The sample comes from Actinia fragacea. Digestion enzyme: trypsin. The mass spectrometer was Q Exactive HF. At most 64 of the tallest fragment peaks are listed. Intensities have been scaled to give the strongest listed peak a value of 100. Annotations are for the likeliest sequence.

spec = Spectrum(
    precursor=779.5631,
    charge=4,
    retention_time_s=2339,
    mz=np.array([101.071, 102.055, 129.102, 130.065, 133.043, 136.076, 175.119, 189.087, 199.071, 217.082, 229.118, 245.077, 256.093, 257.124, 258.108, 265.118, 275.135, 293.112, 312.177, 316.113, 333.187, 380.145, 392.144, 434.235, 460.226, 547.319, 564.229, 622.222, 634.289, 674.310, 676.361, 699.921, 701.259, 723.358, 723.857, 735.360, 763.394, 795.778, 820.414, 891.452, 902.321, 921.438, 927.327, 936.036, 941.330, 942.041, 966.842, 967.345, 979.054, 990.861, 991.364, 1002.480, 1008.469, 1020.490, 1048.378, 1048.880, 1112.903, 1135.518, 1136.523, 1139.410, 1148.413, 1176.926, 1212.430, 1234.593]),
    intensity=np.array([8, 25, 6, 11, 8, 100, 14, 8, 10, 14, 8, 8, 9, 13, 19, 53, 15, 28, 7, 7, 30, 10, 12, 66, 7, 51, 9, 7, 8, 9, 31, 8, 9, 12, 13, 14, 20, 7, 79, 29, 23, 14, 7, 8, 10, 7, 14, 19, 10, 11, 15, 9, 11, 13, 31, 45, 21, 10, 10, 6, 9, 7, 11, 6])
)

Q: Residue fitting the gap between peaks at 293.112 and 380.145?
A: The gap comes to 87.033. The residue that fits is serine (S), residue mass 87.032.

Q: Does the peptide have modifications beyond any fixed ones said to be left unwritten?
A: Yes, specifically carbamidomethylation on C6, carbamidomethylation on C13 and carbamidomethylation on C15.

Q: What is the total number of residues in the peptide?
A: 27 residues.

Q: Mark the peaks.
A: {"imm(Q)": 101.071, "imm(E)": 102.055, "imm(C(cam))": 133.043, "imm(Y)": 136.076, "y1": 175.119, "ST internal": 189.087, "ES-H2O internal": 199.071, "ES internal": 217.082, "DE internal": 245.077, "EAG internal": 258.108, "a2": 265.118, "b2": 293.112, "DEA internal": 316.113, "y3": 333.187, "b3": 380.145, "y4": 434.235, "y5": 547.319, "b5-NH3": 622.222, "y6": 676.361, "y7": 763.394, "y8": 820.414, "y9": 891.452, "b15 2+": 941.330, "b16 2+": 990.861, "b16 2+ isotope": 991.364, "y10-H2O": 1002.480, "y10": 1020.490, "b17 2+": 1048.378, "b17 2+ isotope": 1048.880, "b18 2+": 1112.903, "y11": 1135.518, "y11 isotope": 1136.523, "b19-H2O 2+": 1139.410, "b19 2+": 1148.413, "b20 2+": 1176.926, "y12": 1234.593}

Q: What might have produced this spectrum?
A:
- YESMQC(+57.02)HGSTGHC(+57.02)WC(+57.02)VDEAGSELTGTR, confident, 99%

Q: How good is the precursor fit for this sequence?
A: Against the calculated m/z of 779.5654, the error is -2.9 ppm.

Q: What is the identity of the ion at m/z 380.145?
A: m/z: 380.145 | Ion: b3 | Description: the first 3 residues (YES), charge 1+